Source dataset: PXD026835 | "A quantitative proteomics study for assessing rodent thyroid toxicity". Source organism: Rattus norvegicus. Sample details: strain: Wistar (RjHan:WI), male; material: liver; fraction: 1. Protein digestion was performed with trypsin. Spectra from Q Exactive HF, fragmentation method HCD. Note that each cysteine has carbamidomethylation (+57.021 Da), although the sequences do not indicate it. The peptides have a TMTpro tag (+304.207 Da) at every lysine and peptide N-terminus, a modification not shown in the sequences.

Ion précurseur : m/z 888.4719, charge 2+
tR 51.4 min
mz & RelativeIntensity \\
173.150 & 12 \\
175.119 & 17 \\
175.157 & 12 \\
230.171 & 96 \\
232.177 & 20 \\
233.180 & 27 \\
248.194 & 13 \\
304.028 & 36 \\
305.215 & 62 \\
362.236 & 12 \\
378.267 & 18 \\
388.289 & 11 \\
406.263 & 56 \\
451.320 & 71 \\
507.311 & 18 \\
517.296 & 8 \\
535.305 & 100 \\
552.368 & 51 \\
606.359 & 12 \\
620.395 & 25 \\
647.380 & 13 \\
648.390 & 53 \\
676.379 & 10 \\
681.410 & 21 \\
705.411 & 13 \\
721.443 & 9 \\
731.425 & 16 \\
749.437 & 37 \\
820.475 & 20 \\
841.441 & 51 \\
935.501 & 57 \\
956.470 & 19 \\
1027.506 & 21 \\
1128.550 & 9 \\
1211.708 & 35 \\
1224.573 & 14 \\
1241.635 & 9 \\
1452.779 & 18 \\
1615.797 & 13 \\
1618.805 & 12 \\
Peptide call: TELTADCETK [confident, 99%]
Molecular formula: C62[13C]14H128N14[15N]4O27S; Theoretical neutral mass: 1774.9268 Da; Error: +1.4 ppm; Matched intensity: 66%; Cleavages seen: 9 of 9; Measured neutral mass: 1774.929 Da; Stretches of unproven order: none
Peak labels:
- y1, 451.320
- y2, 552.368
- y3, 681.410
- y4, 841.441
- y5, 956.470
- y6, 1027.506
- y7, 1128.550
- y8, 1241.635
- b1, 406.263
- b2, 535.305
- b3, 648.390
- b4, 749.437
- b5, 820.475
- b6, 935.501
- b8, 1224.573
- b2-H2O, 517.296
- b4-H2O, 731.425
- a1, 378.267
- a2, 507.311
- a3, 620.395
- a4, 721.443
- whole tag, 305.215